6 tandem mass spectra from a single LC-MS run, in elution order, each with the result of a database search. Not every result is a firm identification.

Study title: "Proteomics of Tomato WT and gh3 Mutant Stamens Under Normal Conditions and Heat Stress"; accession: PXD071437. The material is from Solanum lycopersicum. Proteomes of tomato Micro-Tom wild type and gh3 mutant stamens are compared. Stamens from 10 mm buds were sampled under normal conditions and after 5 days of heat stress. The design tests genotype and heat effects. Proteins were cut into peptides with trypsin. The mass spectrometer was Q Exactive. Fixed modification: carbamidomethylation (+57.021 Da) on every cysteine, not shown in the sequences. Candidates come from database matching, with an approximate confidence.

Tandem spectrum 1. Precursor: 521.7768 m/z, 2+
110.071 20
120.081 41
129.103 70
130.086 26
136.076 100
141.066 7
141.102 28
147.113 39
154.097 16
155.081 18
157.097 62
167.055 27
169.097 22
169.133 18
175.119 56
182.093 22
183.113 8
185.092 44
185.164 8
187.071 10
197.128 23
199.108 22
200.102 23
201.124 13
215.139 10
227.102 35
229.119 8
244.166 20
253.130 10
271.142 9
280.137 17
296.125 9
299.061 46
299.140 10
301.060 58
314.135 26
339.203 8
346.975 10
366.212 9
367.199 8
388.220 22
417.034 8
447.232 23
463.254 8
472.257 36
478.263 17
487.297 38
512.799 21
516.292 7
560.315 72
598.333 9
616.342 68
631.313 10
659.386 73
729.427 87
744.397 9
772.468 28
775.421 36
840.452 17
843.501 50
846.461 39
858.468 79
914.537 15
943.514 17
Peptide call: SPELEAQLR - probable, 90%
Chemical formula: C44H75N13O16 | Backbone bonds with an ion: 6 of 8 | Organism: Solanum lycopersicum | Order not fixed by the main ion series: A6-L8
Ion assignments: a2 at 157.097 | y1 at 175.119 | b2 at 185.092 | b3-H2O at 296.125 | b3 at 314.135 | y8²⁺ at 478.263 | y4 at 487.297 | y5-H2O at 598.333 | y5 at 616.342 | y6 at 729.427 | y7-H2O at 840.452 | y7 at 858.468
Likely interfering peptide: QAALVLNASR (2+), giving b2 at 200.102 | b3 at 271.142 | y4 at 447.232 | y5 at 560.315 | y6 at 659.386 | y7 at 772.468 | y8 at 843.501 | y9 at 914.537

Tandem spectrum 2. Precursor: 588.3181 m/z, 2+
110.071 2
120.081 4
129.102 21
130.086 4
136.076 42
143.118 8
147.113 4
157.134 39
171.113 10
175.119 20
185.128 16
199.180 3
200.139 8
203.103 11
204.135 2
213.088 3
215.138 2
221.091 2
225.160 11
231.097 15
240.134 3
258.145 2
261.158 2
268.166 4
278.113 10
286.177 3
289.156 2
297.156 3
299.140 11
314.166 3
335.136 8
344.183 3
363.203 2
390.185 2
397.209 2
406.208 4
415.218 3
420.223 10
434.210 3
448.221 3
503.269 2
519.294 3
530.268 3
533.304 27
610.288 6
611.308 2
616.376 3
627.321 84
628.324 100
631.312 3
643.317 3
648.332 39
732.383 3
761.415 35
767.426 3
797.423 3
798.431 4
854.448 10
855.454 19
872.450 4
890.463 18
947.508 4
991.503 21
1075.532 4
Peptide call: KRWGDVASTR - possible, 45%
Ion assignments: y1 at 175.119 | y3 at 363.203 | y5 at 533.304 | y6-NH3 at 631.312 | y6 at 648.332
Likely interfering peptide: VGYGGIPGPSGGR (2+), giving y6 at 530.268 | y7 at 627.321 | y9 at 797.423 | y10 at 854.448

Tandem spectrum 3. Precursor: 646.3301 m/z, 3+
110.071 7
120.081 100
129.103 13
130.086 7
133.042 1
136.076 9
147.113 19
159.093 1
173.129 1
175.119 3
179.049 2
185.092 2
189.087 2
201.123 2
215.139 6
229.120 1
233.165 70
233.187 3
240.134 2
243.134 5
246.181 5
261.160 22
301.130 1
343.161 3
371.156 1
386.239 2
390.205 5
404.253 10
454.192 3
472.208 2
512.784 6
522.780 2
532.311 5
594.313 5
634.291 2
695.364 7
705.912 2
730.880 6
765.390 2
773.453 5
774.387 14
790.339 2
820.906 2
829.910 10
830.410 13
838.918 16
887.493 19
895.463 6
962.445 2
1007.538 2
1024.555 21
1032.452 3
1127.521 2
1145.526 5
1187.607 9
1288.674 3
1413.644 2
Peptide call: no confident match

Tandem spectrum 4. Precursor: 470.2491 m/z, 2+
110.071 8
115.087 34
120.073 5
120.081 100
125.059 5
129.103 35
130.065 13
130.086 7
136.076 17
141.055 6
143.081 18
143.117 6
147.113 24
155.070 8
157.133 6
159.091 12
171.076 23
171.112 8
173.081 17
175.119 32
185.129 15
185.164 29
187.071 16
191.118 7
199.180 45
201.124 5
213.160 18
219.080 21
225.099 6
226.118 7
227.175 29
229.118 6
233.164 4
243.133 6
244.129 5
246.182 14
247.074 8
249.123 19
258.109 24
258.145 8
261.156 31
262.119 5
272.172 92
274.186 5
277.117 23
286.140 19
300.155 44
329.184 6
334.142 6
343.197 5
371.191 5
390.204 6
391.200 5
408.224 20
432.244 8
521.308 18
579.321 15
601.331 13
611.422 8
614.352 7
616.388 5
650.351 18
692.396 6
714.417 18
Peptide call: AAFEIFNK - confident, 98%
Chemical formula: C45H66N10O12 | Backbone bonds with an ion: 6 of 7 | Organism: Solanum lycopersicum | Order not fixed by the main ion series: none
Ion assignments: a2 at 115.087 | imm(F) at 120.081 | y1-H2O at 129.103 | y1-NH3 at 130.086 | b2 at 143.081 | y1 at 147.113 | y2-NH3 at 244.129 | y2 at 261.156 | y6-H2O²⁺ at 390.204 | y3-NH3 at 391.200 | y3 at 408.224 | y4 at 521.308 | y5 at 650.351

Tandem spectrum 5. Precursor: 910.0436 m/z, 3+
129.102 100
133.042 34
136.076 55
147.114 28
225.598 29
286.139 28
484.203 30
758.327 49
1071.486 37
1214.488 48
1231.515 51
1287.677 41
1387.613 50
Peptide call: DGLTDVYNDCGMGVCAEICAENHK - probable, 90%
Chemical formula: C109H170N32O42S4 | Backbone bonds with an ion: 6 of 23 | Organism: Solanum lycopersicum | Order not fixed by the main ion series: D1-L3, T4-M12, G13-V14, A16-I18, C19-H23
Ion assignments: y1-H2O at 129.102 | imm(C(cam)) at 133.042 | imm(Y) at 136.076 | y1 at 147.114 | b3 at 286.139 | b5-H2O at 484.203 | y6 at 758.327 | y9 at 1071.486 | y10-NH3 at 1214.488 | y10 at 1231.515 | y12 at 1387.613

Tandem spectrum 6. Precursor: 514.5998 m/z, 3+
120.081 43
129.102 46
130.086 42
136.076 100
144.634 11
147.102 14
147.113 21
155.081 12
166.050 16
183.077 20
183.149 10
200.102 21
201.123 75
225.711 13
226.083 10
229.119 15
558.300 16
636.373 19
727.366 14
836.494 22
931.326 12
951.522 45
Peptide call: AQDLYDSIKDFVK - probable, 90%
Chemical formula: C70H108N16O23 | Backbone bonds with an ion: 5 of 12 | Organism: Solanum lycopersicum | Order not fixed by the main ion series: A1-Q2, D3-Y5, S7-I8, K9-V12
Ion assignments: imm(F) at 120.081 | y1-H2O at 129.102 | y1-NH3 at 130.086 | imm(Y) at 136.076 | y1 at 147.113 | b2-NH3 at 183.077 | b2 at 200.102 | internal-SI at 201.123 | internal-DL at 229.119 | y5 at 636.373 | y12-NH3²⁺ at 727.366 | y7 at 836.494 | y8 at 951.522